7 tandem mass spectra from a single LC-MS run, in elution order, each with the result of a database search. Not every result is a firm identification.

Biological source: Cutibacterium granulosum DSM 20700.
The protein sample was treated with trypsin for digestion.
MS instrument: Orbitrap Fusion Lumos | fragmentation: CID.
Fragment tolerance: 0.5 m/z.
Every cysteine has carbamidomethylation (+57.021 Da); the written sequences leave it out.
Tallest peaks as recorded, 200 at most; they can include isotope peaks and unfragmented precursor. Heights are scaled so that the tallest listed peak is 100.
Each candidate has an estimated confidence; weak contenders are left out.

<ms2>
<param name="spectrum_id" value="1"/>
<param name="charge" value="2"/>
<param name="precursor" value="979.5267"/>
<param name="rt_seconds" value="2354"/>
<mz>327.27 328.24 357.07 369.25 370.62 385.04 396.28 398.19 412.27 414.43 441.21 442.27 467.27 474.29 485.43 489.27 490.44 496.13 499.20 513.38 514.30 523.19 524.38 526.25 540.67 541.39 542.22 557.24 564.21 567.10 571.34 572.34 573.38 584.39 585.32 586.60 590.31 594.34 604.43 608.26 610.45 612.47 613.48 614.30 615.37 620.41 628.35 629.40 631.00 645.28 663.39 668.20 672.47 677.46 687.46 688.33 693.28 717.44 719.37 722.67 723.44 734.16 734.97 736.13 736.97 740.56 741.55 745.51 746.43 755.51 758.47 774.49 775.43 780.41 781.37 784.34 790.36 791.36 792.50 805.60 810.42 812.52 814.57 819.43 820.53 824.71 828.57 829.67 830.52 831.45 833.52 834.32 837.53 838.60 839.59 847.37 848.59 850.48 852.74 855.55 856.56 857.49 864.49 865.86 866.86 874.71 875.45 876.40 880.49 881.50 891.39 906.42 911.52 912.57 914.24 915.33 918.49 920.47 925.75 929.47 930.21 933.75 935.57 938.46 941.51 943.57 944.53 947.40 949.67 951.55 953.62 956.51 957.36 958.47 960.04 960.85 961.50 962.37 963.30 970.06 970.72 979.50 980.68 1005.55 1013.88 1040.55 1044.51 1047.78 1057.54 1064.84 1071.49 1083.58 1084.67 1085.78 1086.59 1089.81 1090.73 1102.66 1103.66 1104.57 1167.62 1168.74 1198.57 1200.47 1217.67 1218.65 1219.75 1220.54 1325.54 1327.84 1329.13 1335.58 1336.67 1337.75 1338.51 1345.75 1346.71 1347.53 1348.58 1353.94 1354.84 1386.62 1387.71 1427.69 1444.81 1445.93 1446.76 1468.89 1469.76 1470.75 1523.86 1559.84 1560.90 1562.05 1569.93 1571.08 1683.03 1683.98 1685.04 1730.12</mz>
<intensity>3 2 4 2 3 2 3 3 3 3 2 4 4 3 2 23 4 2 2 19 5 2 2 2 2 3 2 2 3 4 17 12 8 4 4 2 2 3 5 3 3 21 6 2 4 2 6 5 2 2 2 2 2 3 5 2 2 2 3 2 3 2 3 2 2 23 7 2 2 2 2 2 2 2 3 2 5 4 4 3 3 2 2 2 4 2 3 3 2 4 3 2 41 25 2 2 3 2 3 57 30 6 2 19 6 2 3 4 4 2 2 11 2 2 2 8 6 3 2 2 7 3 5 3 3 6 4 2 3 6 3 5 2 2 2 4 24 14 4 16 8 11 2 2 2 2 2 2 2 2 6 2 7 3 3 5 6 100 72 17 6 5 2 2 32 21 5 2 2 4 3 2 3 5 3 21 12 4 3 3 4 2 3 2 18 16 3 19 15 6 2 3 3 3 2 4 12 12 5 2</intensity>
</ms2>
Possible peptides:
1. VKGLDVKDPSQWDTIQK isolated at M+1 (prob. 99%)
Explained intensity: 50%
Bond coverage: 12 of 16
Precursor neutral mass: 1957.039 Da (M+1 peak)
Explained peaks: 489.27 is y4; 490.44 is y4 M+1; 513.38 is b5; 514.30 is b5 M+1; 604.43 is y5; 612.47 is b6; 613.48 is b6 M+1; 740.56 is b7; 741.55 is b7 M+1; 855.55 is b8; 856.56 is b8 M+1; 865.86 is y15²⁺; 918.49 is y7; 935.57 is b9-NH3; 970.06 is p-H2O²⁺; 1005.55 is y8; 1084.67 is y9-H2O; 1085.78 is y9-H2O M+1; 1102.66 is y9; 1103.66 is y9 M+1; 1167.62 is b11; 1168.74 is b11 M+1; 1217.67 is y10; 1218.65 is y10 M+1; 1327.84 is y11-H2O; 1345.75 is y11; 1346.71 is y11 M+1; 1444.81 is y12; 1445.93 is y12 M+1; 1468.89 is b13; 1469.76 is b13 M+1; 1559.84 is y13; 1560.90 is y13 M+1; 1683.03 is b15; 1683.98 is b15 M+1

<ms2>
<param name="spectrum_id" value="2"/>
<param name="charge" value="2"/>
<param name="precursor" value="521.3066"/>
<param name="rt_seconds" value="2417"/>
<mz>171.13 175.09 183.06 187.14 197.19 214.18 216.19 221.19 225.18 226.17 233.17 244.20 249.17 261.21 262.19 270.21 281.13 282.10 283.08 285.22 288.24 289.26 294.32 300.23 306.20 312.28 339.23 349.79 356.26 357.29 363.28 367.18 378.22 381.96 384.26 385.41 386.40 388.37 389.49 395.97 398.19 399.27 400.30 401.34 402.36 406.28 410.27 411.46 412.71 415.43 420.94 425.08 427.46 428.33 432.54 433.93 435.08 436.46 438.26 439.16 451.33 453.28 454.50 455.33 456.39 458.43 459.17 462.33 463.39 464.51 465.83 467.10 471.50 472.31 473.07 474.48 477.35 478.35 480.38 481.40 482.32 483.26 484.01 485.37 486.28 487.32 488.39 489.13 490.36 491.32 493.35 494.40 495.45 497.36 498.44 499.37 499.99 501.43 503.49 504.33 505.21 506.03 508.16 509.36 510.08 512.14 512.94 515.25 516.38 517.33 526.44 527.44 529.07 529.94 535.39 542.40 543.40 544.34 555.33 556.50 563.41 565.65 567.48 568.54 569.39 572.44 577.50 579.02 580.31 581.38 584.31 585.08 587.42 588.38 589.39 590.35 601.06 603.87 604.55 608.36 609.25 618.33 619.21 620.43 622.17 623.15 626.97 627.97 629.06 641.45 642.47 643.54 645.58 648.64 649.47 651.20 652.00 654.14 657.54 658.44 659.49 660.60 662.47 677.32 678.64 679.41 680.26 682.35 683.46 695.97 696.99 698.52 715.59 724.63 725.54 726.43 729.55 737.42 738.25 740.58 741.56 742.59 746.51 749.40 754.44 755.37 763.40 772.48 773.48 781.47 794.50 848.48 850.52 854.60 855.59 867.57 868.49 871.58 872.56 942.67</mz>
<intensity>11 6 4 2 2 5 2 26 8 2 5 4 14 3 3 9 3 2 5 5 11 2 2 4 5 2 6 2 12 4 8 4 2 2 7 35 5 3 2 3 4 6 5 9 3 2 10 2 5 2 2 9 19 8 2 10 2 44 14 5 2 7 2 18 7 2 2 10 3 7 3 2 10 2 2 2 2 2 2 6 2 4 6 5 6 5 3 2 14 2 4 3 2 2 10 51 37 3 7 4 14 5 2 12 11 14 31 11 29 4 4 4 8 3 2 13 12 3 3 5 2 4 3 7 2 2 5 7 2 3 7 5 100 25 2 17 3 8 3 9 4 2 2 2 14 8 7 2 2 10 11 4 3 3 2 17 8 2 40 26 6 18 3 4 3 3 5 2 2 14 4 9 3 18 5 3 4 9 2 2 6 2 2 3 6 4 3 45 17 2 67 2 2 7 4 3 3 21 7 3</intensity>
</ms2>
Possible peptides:
1. VAVNAAN[+0.9840]LLR (prob. 95%)
Explained intensity: 33%
Bond coverage: 8 of 9
Precursor neutral mass: 1040.599 Da
Explained peaks: 171.13 is b2; 175.09 is y1; 270.21 is b3; 288.24 is y2; 356.26 is a4; 401.34 is y3; 402.36 is y3 M+1; 436.46 is y8²⁺; 438.26 is b5-NH3; 439.16 is b5-NH3 M+1; 455.33 is b5; 456.39 is b5 M+1; 499.37 is y4-NH3; 509.36 is b6-NH3; 516.38 is y4; 517.33 is y4 M+1; 526.44 is b6; 587.42 is y5; 588.38 is y5 M+1; 641.45 is b7 or y6-NH3; 658.44 is y6; 659.49 is y6 M+1; 737.42 is b8-NH3; 738.25 is b8-NH3 M+1; 772.48 is y7; 773.48 is y7 M+1; 850.52 is b9-NH3; 867.57 is b9; 871.58 is y8; 872.56 is y8 M+1

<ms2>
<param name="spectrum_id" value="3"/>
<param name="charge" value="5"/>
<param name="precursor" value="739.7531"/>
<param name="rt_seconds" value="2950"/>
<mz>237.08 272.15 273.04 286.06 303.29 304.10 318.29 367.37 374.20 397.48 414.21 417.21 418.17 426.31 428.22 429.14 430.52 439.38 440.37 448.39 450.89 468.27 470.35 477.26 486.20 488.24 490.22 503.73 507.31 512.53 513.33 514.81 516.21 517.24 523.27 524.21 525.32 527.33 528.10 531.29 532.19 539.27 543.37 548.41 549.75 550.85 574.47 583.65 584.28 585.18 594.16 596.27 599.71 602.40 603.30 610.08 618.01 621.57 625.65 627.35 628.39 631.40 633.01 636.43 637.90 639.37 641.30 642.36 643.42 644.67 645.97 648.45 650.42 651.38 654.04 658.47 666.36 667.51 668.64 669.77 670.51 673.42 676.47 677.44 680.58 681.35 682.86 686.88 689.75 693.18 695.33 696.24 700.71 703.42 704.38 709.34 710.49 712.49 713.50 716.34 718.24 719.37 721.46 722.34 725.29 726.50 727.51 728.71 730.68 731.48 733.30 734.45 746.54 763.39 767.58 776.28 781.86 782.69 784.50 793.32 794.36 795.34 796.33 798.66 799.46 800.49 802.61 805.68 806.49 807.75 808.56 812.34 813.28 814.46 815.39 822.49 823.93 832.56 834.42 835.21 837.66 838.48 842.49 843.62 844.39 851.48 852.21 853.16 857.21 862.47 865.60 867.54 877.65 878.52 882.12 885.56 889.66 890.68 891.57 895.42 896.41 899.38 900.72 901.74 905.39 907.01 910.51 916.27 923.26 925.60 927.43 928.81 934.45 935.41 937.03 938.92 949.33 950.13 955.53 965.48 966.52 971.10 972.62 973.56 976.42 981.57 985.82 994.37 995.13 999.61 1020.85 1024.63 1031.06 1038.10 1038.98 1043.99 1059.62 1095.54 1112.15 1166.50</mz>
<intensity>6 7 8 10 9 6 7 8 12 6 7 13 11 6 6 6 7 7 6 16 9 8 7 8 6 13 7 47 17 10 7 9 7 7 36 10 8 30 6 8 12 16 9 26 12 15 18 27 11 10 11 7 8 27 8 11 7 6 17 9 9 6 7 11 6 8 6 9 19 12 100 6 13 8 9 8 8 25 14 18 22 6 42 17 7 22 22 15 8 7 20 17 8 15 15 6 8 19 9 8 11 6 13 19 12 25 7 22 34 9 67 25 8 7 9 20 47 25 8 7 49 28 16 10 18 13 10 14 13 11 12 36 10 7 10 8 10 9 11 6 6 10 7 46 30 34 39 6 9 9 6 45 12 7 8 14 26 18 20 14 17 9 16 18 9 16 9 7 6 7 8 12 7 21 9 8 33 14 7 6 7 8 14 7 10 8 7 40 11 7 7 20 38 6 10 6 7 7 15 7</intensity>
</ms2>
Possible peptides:
1. VHLDDDVTEAANAFEGQSFGPGHHPLRDPHNWK isolated at M+1 (prob. 95%)
Explained intensity: 10%
Bond coverage: 10 of 32
Precursor neutral mass: 3693.729 Da (M+1 peak)
Explained peaks: 237.08 is b2; 584.28 is y4; 676.47 is b13²⁺; 681.35 is y5; 695.33 is b6; 781.86 is y20³⁺; 794.36 is b7; 795.34 is b7 M+1; 895.42 is b8; 907.01 is b17²⁺; 1095.54 is b10; 1166.50 is b11

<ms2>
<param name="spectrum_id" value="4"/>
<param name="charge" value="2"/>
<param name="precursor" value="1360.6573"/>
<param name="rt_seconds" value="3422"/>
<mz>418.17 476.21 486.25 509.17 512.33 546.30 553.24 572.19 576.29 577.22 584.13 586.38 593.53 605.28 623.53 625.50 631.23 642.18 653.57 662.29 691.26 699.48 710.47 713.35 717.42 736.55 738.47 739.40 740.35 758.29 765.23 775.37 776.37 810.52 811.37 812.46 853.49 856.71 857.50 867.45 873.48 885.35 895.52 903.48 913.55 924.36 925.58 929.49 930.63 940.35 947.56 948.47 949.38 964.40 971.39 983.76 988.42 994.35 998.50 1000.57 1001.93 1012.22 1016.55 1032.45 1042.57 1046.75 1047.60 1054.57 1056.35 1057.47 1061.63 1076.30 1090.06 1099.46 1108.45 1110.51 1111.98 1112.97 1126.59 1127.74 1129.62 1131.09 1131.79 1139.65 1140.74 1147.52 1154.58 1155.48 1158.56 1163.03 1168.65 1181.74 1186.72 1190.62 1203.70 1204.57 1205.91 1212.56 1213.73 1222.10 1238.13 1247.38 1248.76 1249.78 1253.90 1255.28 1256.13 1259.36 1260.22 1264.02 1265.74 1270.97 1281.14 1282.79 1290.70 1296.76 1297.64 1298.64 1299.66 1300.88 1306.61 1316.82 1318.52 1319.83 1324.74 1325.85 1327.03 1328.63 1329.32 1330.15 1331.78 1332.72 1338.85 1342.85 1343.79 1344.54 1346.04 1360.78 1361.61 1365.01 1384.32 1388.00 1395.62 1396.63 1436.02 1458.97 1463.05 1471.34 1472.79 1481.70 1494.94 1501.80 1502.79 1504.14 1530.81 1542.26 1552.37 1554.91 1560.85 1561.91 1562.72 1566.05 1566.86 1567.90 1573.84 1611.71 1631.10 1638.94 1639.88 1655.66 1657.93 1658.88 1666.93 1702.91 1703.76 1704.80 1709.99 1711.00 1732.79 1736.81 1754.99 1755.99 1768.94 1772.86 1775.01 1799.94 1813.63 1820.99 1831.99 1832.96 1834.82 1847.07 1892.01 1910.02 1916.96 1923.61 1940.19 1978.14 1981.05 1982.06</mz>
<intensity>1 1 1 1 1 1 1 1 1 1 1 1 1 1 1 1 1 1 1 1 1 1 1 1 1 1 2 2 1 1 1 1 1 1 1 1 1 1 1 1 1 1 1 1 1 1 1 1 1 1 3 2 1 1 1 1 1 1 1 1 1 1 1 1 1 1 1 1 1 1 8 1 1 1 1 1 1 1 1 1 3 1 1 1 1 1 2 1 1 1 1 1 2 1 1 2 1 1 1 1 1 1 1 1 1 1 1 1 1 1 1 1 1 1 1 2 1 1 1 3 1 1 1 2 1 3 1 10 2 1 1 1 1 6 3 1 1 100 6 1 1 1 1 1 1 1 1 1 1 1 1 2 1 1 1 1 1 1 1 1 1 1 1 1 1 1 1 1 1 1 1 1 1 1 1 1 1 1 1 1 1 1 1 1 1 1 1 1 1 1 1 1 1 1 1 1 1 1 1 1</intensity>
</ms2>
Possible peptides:
1. VLNDEFGIEHGIM[+15.9949]TTVHAYTGDQR isolated at M+1 (prob. 85%)
Explained intensity: 13%
Bond coverage: 11 of 23
Precursor neutral mass: 2719.300 Da (M+1 peak)
Explained peaks: 576.29 is y5; 739.40 is y6; 740.35 is y6 M+1; 775.37 is b7; 810.52 is y7; 929.49 is y8-H2O; 930.63 is y8-H2O M+1; 947.56 is y8; 948.47 is y8 M+1; 1000.57 is b9-NH3; 1046.75 is y9; 1047.60 is y9 M+1; 1126.59 is a10; 1129.62 is y10-H2O; 1154.58 is b10; 1155.48 is b10 M+1; 1248.76 is y11; 1296.76 is a12; 1324.74 is b12; 1395.62 is y12; 1396.63 is y12 M+1; 1554.91 is b14-H2O; 1702.91 is y15; 1703.76 is y15 M+1; 1754.99 is b16-H2O; 1755.99 is b16-NH3; 1772.86 is b16; 1831.99 is y16; 1832.96 is y16 M+1; 1892.01 is b17-H2O; 1910.02 is b17; 1981.05 is b18; 1982.06 is b18 M+1

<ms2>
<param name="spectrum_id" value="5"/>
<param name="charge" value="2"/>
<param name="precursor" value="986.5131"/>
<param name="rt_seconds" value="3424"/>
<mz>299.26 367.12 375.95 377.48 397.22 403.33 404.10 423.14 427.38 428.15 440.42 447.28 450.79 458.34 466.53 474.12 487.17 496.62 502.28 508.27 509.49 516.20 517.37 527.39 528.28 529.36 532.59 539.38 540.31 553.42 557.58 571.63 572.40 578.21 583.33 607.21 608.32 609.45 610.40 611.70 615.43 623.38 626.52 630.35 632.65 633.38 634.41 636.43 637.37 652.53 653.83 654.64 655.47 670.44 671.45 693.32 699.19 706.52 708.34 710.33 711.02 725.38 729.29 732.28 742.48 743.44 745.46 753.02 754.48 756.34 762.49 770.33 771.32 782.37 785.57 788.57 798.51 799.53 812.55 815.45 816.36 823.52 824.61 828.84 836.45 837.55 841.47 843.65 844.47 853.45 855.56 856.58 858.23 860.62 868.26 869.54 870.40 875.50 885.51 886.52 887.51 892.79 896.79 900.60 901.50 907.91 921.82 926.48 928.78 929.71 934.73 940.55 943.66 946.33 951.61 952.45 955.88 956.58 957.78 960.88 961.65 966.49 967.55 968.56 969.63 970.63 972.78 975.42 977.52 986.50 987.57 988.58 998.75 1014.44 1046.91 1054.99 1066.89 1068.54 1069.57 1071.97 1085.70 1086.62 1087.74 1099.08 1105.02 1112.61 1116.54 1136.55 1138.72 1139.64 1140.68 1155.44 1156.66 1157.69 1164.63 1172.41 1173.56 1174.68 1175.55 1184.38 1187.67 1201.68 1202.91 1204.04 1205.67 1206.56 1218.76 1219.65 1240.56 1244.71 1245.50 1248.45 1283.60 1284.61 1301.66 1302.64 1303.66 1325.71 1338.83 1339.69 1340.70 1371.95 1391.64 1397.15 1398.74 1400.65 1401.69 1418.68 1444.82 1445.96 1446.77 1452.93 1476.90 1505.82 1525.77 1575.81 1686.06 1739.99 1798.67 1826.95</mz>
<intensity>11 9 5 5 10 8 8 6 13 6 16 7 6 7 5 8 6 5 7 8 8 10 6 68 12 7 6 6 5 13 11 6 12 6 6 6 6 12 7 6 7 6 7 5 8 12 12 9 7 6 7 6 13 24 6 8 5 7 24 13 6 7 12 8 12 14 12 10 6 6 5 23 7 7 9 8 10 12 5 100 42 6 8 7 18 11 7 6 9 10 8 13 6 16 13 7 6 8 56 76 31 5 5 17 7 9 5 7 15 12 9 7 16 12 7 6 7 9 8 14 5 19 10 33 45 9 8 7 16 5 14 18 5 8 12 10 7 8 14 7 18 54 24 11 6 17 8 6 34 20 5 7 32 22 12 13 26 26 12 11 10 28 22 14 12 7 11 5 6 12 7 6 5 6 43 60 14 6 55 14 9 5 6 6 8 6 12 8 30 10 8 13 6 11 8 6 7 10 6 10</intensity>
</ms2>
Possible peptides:
1. SGSLILVGAGETAPADEDLR isolated at M+1 (prob. 90%)
Explained intensity: 25%
Bond coverage: 11 of 19
Precursor neutral mass: 1971.012 Da (M+1 peak)
Explained peaks: 403.33 is y3; 458.34 is b5; 553.42 is b6-H2O; 630.35 is y5-NH3; 652.53 is b7-H2O; 670.44 is b7; 671.45 is b7 M+1; 798.51 is b9; 815.45 is y7; 816.36 is y7 M+1; 855.56 is b10; 869.54 is y8-NH3; 886.52 is y8; 887.51 is y8 M+1; 956.58 is a11; 966.49 is b11-H2O; 967.55 is b11-H2O M+1; 1085.70 is b12; 1116.54 is y10; 1138.72 is b13-H2O; 1139.64 is b13-H2O M+1; 1156.66 is b13; 1157.69 is b13 M+1; 1173.56 is y11; 1244.71 is y12; 1283.60 is y13-H2O; 1284.61 is y13-NH3; 1301.66 is y13; 1400.65 is y14; 1739.99 is y17; 1826.95 is y18

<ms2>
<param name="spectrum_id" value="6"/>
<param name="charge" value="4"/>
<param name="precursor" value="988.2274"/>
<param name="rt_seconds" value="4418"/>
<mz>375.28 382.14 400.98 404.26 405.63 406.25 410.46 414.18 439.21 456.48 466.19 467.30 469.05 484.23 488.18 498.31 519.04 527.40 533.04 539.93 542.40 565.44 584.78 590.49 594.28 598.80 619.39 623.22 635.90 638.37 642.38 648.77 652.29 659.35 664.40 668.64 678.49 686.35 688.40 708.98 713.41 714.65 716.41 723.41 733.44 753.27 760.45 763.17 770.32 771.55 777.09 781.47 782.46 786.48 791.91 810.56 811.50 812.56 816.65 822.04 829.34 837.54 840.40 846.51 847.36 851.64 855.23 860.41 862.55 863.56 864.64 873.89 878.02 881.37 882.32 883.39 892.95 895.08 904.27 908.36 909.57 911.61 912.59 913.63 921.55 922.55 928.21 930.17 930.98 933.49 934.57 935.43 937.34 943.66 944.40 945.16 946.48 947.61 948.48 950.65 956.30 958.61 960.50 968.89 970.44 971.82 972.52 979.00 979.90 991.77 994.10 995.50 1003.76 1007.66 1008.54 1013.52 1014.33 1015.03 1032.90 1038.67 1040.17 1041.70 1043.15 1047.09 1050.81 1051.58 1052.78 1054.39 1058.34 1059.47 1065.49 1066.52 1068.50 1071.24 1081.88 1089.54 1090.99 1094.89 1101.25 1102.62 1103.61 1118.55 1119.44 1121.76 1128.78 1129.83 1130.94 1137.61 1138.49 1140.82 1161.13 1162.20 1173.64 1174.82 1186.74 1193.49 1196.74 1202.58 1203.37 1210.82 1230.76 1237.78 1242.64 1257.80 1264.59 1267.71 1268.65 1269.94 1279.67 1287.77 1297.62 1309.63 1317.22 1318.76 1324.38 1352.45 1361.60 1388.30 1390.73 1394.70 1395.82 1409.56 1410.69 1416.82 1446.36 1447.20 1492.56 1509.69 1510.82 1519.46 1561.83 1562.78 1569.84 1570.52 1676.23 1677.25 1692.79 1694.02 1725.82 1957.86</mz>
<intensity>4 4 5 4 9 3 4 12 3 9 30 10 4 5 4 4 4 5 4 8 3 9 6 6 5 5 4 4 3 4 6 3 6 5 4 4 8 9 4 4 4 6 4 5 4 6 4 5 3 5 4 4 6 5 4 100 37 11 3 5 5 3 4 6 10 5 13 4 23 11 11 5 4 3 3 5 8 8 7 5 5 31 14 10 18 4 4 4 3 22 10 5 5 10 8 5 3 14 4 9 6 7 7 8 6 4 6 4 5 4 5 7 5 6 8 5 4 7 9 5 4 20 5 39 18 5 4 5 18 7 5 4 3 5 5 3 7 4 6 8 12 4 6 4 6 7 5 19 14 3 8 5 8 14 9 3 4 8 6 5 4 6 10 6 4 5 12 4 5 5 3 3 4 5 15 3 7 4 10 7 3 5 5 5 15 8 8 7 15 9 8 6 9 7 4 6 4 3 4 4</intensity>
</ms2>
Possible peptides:
1. FGFTAYHVGDEVDAALLQADHPEYQDFTPADLPGIK isolated at M+2 (prob. 75%)
2. FGFTAYHVGDEVDAALLQADHPEYQ[+0.9840]DFTPADLPGIK isolated at M+1 (prob. 10%)
The 1 Da shift has two readings: isotope or deamidation.
Precursor neutral mass: 3948.880 Da (M+2 peak)
Explained peaks, assuming the first: 414.18 is y4; 456.48 is y9²⁺; 527.40 is y5; 642.38 is y6; 713.41 is y7; 810.56 is y8; 811.50 is y8 M+1; 847.36 is b16²⁺; 911.61 is y9; 912.59 is y9 M+1; 1047.09 is b28³⁺; 1058.34 is y10; 1059.47 is y10 M+1; 1173.64 is y11; 1242.64 is b23²⁺; 1324.38 is b24²⁺; 1509.69 is b14; 1519.46 is b27²⁺; 1569.84 is b28²⁺

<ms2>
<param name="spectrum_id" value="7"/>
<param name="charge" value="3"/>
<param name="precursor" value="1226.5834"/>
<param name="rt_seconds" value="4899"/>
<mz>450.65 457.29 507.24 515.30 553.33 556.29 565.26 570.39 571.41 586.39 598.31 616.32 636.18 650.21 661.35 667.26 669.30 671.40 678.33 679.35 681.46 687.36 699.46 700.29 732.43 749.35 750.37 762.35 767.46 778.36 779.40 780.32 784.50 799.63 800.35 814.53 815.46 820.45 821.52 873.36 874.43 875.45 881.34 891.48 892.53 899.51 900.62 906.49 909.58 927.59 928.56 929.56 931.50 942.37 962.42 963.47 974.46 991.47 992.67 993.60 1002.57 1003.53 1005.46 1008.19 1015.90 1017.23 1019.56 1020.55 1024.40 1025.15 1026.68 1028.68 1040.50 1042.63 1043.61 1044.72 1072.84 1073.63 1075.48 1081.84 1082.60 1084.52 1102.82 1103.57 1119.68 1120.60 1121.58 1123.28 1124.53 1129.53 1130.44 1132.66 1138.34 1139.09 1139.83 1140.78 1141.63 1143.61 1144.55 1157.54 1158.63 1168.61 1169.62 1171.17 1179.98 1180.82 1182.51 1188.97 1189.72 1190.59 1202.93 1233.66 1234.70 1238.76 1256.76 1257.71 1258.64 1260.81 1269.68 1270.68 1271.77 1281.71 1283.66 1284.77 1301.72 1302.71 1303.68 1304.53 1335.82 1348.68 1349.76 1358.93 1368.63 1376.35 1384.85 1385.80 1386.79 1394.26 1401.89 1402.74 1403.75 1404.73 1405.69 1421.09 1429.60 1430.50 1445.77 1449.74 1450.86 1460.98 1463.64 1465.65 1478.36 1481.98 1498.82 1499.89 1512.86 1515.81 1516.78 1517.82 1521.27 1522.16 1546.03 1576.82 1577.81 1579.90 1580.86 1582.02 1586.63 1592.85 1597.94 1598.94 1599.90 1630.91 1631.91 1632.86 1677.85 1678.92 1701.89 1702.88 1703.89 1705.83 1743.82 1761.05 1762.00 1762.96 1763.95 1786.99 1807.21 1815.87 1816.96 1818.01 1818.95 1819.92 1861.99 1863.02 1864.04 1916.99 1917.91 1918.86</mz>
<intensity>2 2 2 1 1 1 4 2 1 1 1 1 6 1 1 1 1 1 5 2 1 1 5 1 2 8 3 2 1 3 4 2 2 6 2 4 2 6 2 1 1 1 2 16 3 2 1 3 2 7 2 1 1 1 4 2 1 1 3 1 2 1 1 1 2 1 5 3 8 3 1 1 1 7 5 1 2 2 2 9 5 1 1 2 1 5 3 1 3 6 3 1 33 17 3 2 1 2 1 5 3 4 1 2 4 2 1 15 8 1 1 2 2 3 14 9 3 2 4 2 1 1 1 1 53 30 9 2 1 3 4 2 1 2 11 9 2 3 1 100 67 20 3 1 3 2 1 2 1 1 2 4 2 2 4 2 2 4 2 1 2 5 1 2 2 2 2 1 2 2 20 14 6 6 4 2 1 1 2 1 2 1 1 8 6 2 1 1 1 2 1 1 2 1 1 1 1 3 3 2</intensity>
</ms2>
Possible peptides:
1. ITELLEDLDDVQN[+0.9840]VYTNADITPELAAALEEDED (prob. 45%)
2. ITELLEDLDDVQNVYTN[+0.9840]ADITPELAAALEEDED (prob. 30%)
3. ITELLEDLDDVQ[+0.9840]NVYTNADITPELAAALEEDED (prob. 15%)
Precursor neutral mass: 3676.728 Da
Explained peaks, assuming the first: 699.46 is b6; 700.29 is b6 M+1; 749.35 is y6; 750.37 is y6 M+1; 814.53 is b7; 815.46 is b7 M+1; 820.45 is y7; 821.52 is y7 M+1; 891.48 is y8; 892.53 is y8 M+1; 927.59 is b8; 928.56 is b8 M+1; 962.42 is y9; 963.47 is y9 M+1; 1024.40 is b18²⁺; 1042.63 is b9; 1043.61 is b9 M+1; 1138.34 is b20²⁺; 1188.97 is b21²⁺; 1238.76 is b11-H2O; 1256.76 is b11; 1257.71 is b11 M+1; 1301.72 is y12; 1302.71 is y12 M+1; 1358.93 is b24²⁺; 1384.85 is b12; 1385.80 is b12 M+1; 1394.26 is b25²⁺; 1402.74 is y13; 1403.75 is y13 M+1; 1515.81 is y14; 1516.78 is y14 M+1; 1630.91 is y15; 1631.91 is y15 M+1; 1701.89 is y16; 1702.88 is y16 M+1; 1916.99 is y18; 1917.91 is y18 M+1